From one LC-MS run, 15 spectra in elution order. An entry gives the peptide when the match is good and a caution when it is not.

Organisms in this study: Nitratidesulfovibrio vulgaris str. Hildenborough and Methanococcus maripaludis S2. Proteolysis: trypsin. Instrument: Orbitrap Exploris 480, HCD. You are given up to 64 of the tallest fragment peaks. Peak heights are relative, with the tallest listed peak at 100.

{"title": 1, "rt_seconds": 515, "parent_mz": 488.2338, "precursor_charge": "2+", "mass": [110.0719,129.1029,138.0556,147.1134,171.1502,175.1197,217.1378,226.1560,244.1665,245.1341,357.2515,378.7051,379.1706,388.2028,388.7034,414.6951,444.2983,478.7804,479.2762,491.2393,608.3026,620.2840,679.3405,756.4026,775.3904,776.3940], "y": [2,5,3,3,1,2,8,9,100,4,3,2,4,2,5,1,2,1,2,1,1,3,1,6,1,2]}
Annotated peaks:
m/z 175.1197: y1 +R
m/z 491.2393: y4 +NAM
m/z 620.2840: y5 +E
m/z 379.1706: y6++ +H
m/z 414.6951: y7++ +A
m/z 110.0719: immonium H
Shortlist:
#1 FAHENAMR	0.90
Modified residues: none | Calculated monoisotopic mass: 974.4392 Da | Intensity explained: 7% | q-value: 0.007 | Protein match: Phosphoenolpyruvate synthase (DVU_2739, Q727W5) | Position in protein: 500-507

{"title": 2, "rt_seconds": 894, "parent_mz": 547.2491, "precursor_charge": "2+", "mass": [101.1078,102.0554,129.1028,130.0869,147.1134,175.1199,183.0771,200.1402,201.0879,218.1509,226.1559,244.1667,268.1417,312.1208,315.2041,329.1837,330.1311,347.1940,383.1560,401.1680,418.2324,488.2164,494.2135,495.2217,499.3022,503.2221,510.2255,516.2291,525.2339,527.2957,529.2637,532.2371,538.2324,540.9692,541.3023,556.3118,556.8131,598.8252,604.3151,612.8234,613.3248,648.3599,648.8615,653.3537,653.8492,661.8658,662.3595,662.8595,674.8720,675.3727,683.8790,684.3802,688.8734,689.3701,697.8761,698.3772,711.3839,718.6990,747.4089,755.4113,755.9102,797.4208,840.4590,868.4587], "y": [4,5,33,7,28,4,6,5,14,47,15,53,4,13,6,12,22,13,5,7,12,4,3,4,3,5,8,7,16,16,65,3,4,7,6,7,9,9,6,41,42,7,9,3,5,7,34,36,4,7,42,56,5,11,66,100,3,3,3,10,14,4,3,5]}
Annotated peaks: no assignments
Shortlist: none found

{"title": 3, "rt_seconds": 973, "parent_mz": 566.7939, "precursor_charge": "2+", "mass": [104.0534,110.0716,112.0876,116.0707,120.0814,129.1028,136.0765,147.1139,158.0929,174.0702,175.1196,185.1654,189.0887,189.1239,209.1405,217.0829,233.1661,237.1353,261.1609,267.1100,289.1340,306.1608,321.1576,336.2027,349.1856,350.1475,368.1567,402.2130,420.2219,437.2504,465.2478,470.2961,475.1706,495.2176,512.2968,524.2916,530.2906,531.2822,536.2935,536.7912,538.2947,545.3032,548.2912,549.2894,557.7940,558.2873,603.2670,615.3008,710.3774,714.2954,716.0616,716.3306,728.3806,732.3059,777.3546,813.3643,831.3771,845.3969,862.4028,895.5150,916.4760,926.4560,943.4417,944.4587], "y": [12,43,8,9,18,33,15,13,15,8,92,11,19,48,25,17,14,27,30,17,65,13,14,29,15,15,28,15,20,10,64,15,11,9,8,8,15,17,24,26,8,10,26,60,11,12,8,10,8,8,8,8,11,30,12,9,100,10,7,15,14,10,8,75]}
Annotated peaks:
m/z 189.1239: y2 +VA
m/z 217.0829: b2 +SE
m/z 475.1706: b4 +EE
m/z 603.2670: b5 +K
m/z 732.3059: b6 +E
m/z 831.3771: b7 +V
m/z 944.4587: b8 +I
m/z 714.2954: b6-H2O
m/z 813.3643: b7-H2O
m/z 926.4560: b8-H2O
m/z 189.0887: a2
m/z 557.7940: precursor-H2O++
m/z 558.2873: precursor-NH3++
m/z 470.2961: internal KEVI
Shortlist:
#1 SEEEKEVIVA	0.50
#2 SEEKEEVIVA	0.35
#3 something unlisted	0.15

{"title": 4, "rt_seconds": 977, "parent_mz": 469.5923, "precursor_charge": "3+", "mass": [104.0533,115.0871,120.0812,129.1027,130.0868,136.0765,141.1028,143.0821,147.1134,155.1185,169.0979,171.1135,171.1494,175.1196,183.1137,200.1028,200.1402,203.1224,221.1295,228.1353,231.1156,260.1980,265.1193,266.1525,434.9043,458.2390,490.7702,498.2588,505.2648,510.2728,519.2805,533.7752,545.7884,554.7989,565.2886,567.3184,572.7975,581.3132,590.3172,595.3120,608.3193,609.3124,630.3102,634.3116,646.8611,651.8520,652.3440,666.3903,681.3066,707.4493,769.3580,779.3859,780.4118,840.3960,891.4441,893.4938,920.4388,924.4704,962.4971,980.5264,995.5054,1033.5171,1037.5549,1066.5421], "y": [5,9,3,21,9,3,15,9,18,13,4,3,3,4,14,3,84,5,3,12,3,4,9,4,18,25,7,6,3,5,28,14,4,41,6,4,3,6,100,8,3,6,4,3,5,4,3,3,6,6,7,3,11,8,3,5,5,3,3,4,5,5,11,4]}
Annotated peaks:
m/z 147.1134: y1 +K
m/z 567.3184: y4 +YEK
m/z 924.4704: y7 +DEI
m/z 995.5054: y8 +A
m/z 498.2588: y8++
m/z 554.7989: y9++ +I
m/z 171.1135: b2 +LG
m/z 129.1027: y1-H2O
m/z 130.0868: y1-NH3
m/z 545.7884: y9-H2O++
m/z 136.0765: immonium Y
Shortlist:
#1 LGQIADEIYEKK	0.90
Modified residues: none | Calculated monoisotopic mass: 1405.7453 Da | Intensity explained: 18% | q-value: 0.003

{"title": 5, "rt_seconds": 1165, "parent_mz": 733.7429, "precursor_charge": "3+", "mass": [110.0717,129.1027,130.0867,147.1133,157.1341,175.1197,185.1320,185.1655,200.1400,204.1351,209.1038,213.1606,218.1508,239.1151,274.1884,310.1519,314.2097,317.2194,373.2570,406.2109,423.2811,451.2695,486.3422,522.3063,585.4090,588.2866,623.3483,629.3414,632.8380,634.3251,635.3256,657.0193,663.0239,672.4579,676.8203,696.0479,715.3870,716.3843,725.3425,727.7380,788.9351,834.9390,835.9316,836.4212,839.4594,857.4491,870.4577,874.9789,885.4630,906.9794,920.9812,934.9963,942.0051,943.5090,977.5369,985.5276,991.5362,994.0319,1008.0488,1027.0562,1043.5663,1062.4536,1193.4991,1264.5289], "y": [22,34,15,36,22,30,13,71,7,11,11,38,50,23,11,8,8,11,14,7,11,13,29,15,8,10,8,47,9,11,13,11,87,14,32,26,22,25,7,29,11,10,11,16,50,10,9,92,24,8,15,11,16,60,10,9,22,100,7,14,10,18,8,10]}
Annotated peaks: no assignments
Shortlist: unknown

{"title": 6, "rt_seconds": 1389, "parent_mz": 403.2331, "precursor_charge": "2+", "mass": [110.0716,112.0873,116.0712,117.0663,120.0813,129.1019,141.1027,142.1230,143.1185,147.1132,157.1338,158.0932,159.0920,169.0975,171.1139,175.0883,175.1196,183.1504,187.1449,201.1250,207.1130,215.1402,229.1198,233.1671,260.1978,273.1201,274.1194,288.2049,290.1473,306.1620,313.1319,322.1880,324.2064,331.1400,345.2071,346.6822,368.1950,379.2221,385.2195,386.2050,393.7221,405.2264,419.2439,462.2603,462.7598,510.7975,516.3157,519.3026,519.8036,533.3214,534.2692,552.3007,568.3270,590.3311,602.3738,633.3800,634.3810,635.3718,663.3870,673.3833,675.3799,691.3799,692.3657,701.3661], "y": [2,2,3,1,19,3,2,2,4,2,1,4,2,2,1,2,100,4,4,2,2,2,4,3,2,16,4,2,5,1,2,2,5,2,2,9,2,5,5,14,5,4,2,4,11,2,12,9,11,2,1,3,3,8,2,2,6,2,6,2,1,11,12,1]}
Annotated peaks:
m/z 175.1196: y1 +R
m/z 288.2049: y2 +I
m/z 516.3157: y4 +DI
m/z 663.3870: y5 +F
m/z 290.1473: b3 +AAF
m/z 158.0932: y1-NH3
m/z 112.0873: immonium R-NH3
m/z 120.0813: immonium F
Shortlist:
#1 AAFDIIR	0.40
#2 something unlisted	0.60

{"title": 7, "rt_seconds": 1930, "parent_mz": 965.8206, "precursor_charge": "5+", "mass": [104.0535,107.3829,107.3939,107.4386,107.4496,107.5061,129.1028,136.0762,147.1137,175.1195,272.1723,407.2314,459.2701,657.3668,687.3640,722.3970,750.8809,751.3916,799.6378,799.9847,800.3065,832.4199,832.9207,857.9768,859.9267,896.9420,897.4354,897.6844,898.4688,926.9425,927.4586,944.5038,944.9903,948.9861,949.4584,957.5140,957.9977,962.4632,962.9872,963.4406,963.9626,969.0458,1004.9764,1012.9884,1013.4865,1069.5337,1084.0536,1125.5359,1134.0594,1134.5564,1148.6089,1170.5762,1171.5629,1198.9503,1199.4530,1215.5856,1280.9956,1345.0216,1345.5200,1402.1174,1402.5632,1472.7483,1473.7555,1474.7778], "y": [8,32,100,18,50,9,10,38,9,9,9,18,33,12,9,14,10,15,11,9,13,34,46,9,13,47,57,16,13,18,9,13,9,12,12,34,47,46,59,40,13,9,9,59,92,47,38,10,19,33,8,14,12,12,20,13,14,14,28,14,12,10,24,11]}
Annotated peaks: no assignments
Shortlist: no reliable match

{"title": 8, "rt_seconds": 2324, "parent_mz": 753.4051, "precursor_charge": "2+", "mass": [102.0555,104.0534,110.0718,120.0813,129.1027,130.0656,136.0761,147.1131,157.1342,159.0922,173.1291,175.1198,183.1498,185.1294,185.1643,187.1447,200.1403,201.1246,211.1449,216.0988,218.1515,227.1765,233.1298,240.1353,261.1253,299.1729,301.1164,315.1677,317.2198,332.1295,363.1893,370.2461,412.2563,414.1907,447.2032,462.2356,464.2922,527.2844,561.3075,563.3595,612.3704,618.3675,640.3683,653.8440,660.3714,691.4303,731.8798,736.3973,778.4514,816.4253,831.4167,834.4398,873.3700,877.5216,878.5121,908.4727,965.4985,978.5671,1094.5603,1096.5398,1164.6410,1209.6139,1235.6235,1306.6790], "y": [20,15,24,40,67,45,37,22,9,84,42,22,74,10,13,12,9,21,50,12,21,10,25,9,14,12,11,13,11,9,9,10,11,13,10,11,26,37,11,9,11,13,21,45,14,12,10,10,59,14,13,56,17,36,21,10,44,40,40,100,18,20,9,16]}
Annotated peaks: no assignments
Shortlist: unassigned
Several fragments fit a peptide of similar m/z: KQITFSEPYWTVSQVFVAK (3+), giving y1 147.1131, y2 218.1515, y3 317.2198, b3 370.2461, y5 563.3595, y7 778.4514, b7 834.4398, y9 978.5671, y10 1164.6410

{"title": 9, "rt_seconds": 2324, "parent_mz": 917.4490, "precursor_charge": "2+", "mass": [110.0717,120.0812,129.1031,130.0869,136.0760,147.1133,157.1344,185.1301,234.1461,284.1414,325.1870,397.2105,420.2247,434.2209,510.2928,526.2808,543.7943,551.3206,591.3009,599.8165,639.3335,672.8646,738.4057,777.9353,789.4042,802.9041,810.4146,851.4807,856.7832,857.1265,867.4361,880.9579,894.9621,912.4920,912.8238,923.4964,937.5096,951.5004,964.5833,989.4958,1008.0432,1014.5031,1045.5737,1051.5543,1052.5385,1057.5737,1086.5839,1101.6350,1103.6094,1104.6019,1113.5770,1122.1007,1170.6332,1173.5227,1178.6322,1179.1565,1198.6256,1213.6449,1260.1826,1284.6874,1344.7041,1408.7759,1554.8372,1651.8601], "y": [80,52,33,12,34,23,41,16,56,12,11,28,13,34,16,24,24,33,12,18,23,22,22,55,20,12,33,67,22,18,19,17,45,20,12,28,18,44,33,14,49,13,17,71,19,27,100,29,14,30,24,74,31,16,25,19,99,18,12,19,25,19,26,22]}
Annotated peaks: no assignments
Shortlist: unidentified
Several fragments fit a peptide of similar m/z: ALPQREDIQFPINEHLIVELYSK (3+), giving y1 147.1133, b2 185.1301, y2 234.1461, y3 397.2105, y4 510.2928, y5 639.3335, y6 738.4057, b7 810.4146, b8 923.4964, b9 1051.5543, y9 1101.6350, b10 1198.6256

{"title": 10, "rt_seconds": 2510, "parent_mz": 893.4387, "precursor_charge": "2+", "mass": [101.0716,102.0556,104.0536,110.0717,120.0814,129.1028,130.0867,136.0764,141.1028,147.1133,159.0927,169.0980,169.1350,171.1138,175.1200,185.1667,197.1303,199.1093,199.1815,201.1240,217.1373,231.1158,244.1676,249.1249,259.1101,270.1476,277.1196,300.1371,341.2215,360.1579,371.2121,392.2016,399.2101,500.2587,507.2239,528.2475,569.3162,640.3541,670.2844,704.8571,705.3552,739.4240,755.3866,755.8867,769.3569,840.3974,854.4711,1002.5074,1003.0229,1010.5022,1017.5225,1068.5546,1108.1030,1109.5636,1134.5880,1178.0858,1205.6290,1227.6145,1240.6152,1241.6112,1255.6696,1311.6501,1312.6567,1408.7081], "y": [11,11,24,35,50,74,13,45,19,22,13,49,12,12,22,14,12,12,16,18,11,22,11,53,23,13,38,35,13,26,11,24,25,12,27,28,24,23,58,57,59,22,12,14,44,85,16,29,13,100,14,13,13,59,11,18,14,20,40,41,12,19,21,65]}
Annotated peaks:
m/z 147.1133: y1 +K
m/z 392.2016: y3 +NM
m/z 507.2239: y4 +D
m/z 670.2844: y5 +Y
m/z 769.3569: y6 +V
m/z 840.3974: y7 +A
m/z 1010.5022: y8 +K(ac)
m/z 1109.5636: y9 +V
m/z 1240.6152: y10 +M
m/z 1311.6501: y11 +A
m/z 1408.7081: y12 +P
m/z 704.8571: y12++
m/z 755.3866: y13++ +T
m/z 277.1196: b2 +EF
m/z 1017.5225: b9
m/z 129.1028: y1-H2O
m/z 130.0867: y1-NH3
m/z 259.1101: b2-H2O
m/z 360.1579: b3-H2O
m/z 528.2475: b5-H2O
m/z 500.2587: b9-H2O++
m/z 102.0556: a1
m/z 249.1249: a2
m/z 141.1028: internal PA-CO
m/z 169.0980: internal PA
m/z 171.1138: internal AV
m/z 199.1093: internal TP
m/z 231.1158: internal MV
m/z 270.1476: internal TPA
m/z 300.1371: internal PAM
m/z 341.2215: internal VK(ac)A
m/z 399.2101: internal PAMV
m/z 569.3162: internal PAMVK(ac)
m/z 640.3541: internal PAMVK(ac)A
m/z 104.0536: immonium M
m/z 120.0814: immonium F
m/z 136.0764: immonium Y
m/z 705.3552: y12++ isotope
m/z 755.8867: y13++ isotope
m/z 1241.6112: y10 isotope
m/z 1312.6567: y11 isotope
Shortlist:
#1 EFTPAMVK(ac)AVYDNMK	0.99
Modified residues: acetylation on K8 | Calculated monoisotopic mass: 1784.8477 Da | Intensity explained: 79% | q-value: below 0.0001 | Protein match: Pyruvate:ferredoxin oxidoreductase (poR, Q726T1) | Position in protein: 368-382

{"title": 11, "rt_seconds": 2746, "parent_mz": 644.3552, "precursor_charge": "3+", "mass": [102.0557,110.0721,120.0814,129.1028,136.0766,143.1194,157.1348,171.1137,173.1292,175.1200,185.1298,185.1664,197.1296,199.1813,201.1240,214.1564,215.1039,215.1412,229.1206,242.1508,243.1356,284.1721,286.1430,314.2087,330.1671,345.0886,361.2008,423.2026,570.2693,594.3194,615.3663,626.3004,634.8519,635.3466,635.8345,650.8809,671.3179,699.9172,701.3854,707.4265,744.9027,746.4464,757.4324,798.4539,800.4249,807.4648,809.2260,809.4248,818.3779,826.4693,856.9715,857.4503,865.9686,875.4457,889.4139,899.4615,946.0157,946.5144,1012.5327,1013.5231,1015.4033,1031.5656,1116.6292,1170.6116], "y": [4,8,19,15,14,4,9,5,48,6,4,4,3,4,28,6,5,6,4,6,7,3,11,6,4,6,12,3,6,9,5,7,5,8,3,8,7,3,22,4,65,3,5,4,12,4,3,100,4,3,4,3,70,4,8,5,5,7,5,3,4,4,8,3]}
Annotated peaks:
m/z 175.1200: y1 +R
m/z 361.2008: y2 +W
m/z 594.3194: y10++
m/z 701.3854: y12++ +IT
m/z 744.9027: y13++ +S
m/z 809.4248: y14++ +E
m/z 865.9686: y15++ +I
m/z 201.1240: b2 +SL
m/z 314.2087: b3 +I
m/z 1012.5327: y8-NH3
m/z 1170.6116: y10-NH3
m/z 635.8345: y11-H2O++
m/z 800.4249: y14-H2O++
m/z 857.4503: y15-NH3++
m/z 173.1292: a2
m/z 143.1194: internal LG-CO
m/z 157.1348: internal AL-CO
m/z 171.1137: internal LG
m/z 185.1298: internal AL
m/z 197.1296: internal IT-H2O
m/z 215.1412: internal IT
m/z 242.1508: internal ALG
m/z 243.1356: internal IE
m/z 330.1671: internal IES
m/z 102.0557: immonium E
Shortlist:
#1 SLIESITSALGVNREWR	0.90
Modified residues: none | Calculated monoisotopic mass: 1930.0272 Da | Intensity explained: 66% | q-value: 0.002 | Protein match: Redox-sensing transcriptional repressor Rex (rex, Q72DL3) | Position in protein: 72-88

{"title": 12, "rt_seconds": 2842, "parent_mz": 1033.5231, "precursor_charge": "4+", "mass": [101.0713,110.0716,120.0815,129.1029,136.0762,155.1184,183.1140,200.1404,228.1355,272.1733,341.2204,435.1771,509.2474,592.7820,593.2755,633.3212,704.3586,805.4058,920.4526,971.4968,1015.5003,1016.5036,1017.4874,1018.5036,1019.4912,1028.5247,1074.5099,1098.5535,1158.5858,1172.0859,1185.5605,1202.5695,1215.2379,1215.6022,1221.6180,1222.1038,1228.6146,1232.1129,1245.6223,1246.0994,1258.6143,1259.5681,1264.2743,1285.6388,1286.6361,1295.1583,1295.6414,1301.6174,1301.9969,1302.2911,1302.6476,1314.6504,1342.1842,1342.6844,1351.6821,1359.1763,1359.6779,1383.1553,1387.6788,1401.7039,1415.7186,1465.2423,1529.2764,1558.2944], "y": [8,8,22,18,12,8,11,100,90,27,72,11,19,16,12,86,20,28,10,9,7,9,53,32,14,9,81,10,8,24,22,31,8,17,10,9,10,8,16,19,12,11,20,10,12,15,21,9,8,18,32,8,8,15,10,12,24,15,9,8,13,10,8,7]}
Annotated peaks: no assignments
Shortlist: unknown

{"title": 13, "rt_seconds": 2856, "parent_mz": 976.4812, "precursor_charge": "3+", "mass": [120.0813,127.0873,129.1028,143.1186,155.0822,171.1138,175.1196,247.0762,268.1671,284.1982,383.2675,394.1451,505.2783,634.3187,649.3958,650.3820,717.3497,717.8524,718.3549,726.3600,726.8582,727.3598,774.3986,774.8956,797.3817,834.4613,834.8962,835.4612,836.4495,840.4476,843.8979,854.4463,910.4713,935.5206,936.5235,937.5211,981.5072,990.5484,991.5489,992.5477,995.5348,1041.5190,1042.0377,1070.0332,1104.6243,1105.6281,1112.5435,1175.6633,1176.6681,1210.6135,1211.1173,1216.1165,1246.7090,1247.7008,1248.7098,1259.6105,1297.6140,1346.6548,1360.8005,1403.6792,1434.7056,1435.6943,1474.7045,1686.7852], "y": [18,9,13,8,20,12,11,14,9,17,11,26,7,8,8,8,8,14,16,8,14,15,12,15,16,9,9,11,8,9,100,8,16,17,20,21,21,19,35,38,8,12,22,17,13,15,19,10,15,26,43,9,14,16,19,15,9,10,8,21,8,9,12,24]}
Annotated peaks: no assignments
Shortlist: none found
Several fragments fit a peptide of similar m/z: GPLPDAGSFMALYETATGR (2+), giving b2 155.0822, y1 175.1196, b3 268.1671, y6 634.3187, y7 797.3817, y10 1112.5435, y11 1259.6105, y14 1474.7045, y16 1686.7852

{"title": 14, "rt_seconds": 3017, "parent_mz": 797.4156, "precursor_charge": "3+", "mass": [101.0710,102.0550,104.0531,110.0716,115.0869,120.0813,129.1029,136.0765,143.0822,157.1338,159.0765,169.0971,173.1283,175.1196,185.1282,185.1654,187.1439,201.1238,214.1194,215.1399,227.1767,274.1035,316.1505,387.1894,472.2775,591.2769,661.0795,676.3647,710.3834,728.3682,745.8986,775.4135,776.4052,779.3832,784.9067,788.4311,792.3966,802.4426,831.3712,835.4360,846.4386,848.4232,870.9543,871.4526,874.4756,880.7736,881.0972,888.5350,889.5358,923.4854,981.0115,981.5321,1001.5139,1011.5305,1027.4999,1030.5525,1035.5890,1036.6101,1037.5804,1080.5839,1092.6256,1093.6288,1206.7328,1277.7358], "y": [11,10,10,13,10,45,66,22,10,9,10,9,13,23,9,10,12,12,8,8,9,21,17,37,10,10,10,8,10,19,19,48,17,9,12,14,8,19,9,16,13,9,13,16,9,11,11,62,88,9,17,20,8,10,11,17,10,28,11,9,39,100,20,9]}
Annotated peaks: no assignments
Shortlist: unknown

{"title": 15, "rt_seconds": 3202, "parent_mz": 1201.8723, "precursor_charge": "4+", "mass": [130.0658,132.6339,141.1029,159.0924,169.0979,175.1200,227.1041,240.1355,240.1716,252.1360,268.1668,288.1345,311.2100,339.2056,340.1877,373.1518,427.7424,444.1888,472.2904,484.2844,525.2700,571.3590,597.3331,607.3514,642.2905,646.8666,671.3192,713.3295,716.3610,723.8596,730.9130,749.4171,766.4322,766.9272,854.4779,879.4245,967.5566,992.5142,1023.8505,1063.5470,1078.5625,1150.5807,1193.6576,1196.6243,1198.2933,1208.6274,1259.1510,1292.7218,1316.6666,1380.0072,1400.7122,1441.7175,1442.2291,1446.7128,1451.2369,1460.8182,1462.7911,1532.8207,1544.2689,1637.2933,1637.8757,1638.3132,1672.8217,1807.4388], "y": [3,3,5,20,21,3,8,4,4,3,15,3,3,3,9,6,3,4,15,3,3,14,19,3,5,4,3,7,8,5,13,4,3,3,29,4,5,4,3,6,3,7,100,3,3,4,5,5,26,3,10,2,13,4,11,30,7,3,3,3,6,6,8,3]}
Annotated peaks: no assignments
Shortlist: none found